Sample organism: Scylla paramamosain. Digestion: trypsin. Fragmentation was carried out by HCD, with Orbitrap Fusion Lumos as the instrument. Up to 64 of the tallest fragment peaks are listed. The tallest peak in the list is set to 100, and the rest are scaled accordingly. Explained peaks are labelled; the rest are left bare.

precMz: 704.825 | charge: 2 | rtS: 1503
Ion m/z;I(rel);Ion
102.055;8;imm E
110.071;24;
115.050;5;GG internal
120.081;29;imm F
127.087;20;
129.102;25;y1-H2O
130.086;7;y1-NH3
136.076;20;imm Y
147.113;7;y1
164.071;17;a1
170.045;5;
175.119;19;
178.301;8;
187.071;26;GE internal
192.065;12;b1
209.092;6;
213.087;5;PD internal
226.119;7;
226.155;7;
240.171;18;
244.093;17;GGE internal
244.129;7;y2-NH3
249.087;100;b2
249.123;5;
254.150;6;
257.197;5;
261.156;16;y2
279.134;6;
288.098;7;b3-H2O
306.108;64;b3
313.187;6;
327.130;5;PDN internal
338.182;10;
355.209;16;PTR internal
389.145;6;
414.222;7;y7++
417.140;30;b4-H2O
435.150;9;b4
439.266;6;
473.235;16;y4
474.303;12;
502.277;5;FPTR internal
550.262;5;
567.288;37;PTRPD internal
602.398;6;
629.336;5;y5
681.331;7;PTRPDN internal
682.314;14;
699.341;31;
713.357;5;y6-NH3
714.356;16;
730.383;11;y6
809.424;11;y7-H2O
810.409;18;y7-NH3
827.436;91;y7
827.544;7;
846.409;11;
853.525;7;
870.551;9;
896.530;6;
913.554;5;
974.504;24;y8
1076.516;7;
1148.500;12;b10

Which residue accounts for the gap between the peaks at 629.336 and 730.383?
Delta = 101.047; match: threonine (T) (residue mass 101.048).

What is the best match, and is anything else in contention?
(+27.99)-YGGEFPTRPDNK
Probability: 85%

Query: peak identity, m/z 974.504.
The ion y8 accounts for m/z 974.504: the last 8 residues (FPTRPDNK), charge 1+.